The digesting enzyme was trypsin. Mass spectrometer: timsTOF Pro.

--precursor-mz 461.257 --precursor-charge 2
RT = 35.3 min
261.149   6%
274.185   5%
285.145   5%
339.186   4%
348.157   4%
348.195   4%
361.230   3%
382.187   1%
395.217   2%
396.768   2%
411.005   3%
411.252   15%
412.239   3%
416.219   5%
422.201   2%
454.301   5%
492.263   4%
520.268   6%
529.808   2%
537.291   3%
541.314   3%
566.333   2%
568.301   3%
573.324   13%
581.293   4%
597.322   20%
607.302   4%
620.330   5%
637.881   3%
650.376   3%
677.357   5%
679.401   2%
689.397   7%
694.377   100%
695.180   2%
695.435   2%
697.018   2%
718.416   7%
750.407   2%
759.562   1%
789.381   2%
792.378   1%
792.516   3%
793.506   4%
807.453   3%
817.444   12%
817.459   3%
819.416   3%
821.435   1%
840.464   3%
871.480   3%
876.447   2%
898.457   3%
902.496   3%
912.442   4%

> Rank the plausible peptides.
NLPWHVR
P(correct): 0.99

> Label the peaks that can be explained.
274.185 = y2 +VR, 411.252 = y3 +H, 597.322 = y4 +W, 694.377 = y5 +P, 807.453 = y6 +L, 677.357 = y5-NH3, 339.186 = y5-NH3(2+)

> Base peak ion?
The peak at m/z 694.377 comes from y5, that is, the last 5 residues (PWHVR), charge 1+.

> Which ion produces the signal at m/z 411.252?
m/z 411.252 is due to y3, that is, the last 3 residues (HVR), charge 1+.

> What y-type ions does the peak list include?
y2, y3, y4, y5 and y6.